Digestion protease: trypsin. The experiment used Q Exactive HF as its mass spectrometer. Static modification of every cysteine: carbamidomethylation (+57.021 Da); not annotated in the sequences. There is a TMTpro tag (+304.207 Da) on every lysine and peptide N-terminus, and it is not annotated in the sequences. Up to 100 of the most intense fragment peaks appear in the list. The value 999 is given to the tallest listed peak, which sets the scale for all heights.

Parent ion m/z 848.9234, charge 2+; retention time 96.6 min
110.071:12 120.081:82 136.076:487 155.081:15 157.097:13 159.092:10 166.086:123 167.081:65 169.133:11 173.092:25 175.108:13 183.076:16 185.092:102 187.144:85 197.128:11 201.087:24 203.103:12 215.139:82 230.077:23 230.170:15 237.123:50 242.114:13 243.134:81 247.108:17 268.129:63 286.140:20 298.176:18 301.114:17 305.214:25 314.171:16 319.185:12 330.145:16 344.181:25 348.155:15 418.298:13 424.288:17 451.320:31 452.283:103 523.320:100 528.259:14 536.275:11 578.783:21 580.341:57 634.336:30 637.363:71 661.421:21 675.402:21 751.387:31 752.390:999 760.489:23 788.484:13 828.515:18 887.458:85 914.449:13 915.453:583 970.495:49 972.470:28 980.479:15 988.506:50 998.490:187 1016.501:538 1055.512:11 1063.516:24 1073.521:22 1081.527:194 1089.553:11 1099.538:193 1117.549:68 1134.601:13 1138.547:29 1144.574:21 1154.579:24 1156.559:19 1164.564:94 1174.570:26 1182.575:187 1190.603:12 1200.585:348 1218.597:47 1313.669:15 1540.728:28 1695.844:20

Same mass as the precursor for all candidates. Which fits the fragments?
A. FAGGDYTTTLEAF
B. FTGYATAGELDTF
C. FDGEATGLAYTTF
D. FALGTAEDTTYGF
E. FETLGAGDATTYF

Answer: A
b and y ions matched: 11 for A, 2 for B, 3 for C, 3 for D and 2 for E.

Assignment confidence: almost certain
Peaks accounted for: 166.086 is y1, 237.123 is y2, 452.283 is b1, 523.320 is b2, 580.341 is b3, 637.363 is b4, 752.390 is b5, 915.453 is b6, 1016.501 is b7, 1117.549 is b8, 1218.597 is b9, 348.155 is y3-H2O, 998.490 is b7-H2O, 1099.538 is b8-H2O, 1200.585 is b9-H2O, 1313.669 is b10-H2O, 424.288 is a1, 887.458 is a6, 988.506 is a7, 1089.553 is a8, 1190.603 is a9, 173.092 is internal EA-CO, 175.108 is internal TT-CO, 183.076 is internal EA-H2O, 185.092 is internal TT-H2O, 187.144 is internal TL-CO, 197.128 is internal TL-H2O, 201.087 is internal EA, 203.103 is internal TT, 215.139 is internal TL, 230.077 is internal GGD, 243.134 is internal LE, 301.114 is internal AGGD, 314.171 is internal LEA, 344.181 is internal TLE, 120.081 is Imm-F, 136.076 is Imm-Y, 305.214 is tag ion